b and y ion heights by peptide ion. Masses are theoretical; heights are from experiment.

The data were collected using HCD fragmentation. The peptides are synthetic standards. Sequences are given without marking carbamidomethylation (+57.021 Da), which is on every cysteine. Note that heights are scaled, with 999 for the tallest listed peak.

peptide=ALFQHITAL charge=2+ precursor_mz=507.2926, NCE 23
132.102  426 <y1>
185.128  480 <b2>
203.139  513 <y2>
304.187  70 <y3>
332.197  46 <b3>
355.703  7 <b6++>
406.227  153 <b7++>
415.232  327 <y7++>
417.271  23 <y4>
441.745  196 <b8++>
460.255  15 <b4>
471.774  86 <y8++>
554.330  105 <y5>
597.314  69 <b5>
682.388  158 <y6>
710.398  198 <b6>
811.446  659 <b7>
829.457  999 <y7>
882.483  571 <b8>
942.541  46 <y8>

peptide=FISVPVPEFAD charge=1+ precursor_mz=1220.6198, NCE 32
205.082  35 <y2>
261.160  168 <b2>
348.192  152 <b3>
352.150  192 <y3>
447.260  13 <b4>
481.193  29 <y4>
544.313  43 <b5>
578.246  999 <y5>
677.314  34 <y6>
774.367  110 <y7>
873.435  11 <y8>

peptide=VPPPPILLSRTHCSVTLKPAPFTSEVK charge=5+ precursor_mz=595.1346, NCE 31
147.113  356 <y1>
197.128  999 <b2>
246.181  644 <y2>
282.155  32 <y5++>
294.181  60 <b3>
375.224  28 <y3>
391.234  40 <b4>
404.216  858 <y7++>
439.735  36 <y8++>
462.256  120 <y4>
488.261  672 <y9++>
519.285  100 <b14+++>
552.308  220 <b15+++>
552.308  220 <y10++>
555.296  92 <y15+++>
563.304  283 <y5>
659.374  210 <y12++>
666.384  118 <b18+++>
686.698  34 <y18+++>
708.909  87 <y13++>
710.372  210 <y6>
715.709  182 <y19+++>
752.424  104 <y14++>
753.404  314 <y20+++>
778.424  82 <b14++>
791.098  206 <y21+++>
807.425  939 <y7>
827.958  136 <b15++>
837.470  243 <b23+++>
861.144  465 <y23+++>
878.462  136 <y8>
893.495  245 <y24+++>
975.515  991 <y9>
1103.609  72 <y10>

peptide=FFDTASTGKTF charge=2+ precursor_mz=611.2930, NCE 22
166.086  245 <y1>
295.144  360 <b2>
395.229  29 <y3>
410.171  240 <b3>
452.250  127 <y4>
511.219  138 <b4>
537.759  58 <y10++>
553.298  137 <y5>
582.256  147 <b5>
640.330  485 <y6>
669.288  49 <b6>
711.367  286 <y7>
770.336  28 <b7>
812.415  318 <y8>
827.357  30 <b8>
927.442  999 <y9>
955.452  120 <b9>
1056.500  190 <b10>
1074.510  135 <y10>

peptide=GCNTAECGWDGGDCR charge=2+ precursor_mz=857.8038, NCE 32
175.119  82 <y1>
218.059  430 <b2>
332.102  96 <b3>
335.150  977 <y2>
433.150  212 <b4>
450.177  67 <y3>
504.187  89 <b5>
507.198  106 <y4>
541.693  19 <y9++>
564.219  907 <y5>
633.230  89 <b6>
679.246  581 <y6>
793.260  28 <b7>
850.282  18 <b8>
865.326  274 <y7>
922.347  882 <y8>
1082.378  999 <y9>
1211.420  844 <y10>
1282.458  610 <y11>
1383.505  173 <y12>
1497.548  95 <y13>